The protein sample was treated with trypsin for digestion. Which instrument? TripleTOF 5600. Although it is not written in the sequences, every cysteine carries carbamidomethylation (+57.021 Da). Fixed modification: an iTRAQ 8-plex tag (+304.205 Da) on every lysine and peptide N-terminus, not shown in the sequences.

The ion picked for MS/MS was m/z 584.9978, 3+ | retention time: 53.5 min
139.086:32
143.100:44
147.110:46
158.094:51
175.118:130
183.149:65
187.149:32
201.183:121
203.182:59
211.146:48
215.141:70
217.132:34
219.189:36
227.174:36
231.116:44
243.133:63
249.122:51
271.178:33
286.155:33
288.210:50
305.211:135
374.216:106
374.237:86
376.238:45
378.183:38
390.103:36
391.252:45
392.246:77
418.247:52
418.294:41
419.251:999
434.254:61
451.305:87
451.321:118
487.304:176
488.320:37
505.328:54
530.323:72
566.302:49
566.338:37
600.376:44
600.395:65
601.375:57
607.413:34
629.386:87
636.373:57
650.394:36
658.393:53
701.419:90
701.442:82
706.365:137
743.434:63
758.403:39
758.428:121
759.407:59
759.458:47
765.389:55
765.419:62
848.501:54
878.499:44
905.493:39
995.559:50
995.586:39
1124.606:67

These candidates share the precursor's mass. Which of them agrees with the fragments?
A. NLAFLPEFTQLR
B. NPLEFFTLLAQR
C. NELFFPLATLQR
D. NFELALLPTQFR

(B)
The counts of b and y ions that match are 2 for A, 12 for B, 3 for C and 2 for D.

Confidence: very high
Fragment assignments: 158.09 y1-NH3, 175.12 y1, 227.17 internal LL, 243.13 internal LE, 249.12 internal FT, 286.16 y2-NH3, 305.21 intact tag, 374.22 y3, 391.25 a1, 419.25 b1, 487.30 y4, 488.32 a2, 600.38 y5, 629.39 b3, 701.42 y6, 758.43 b4, 848.50 y7, 905.49 b5, 995.56 y8, 1124.61 y9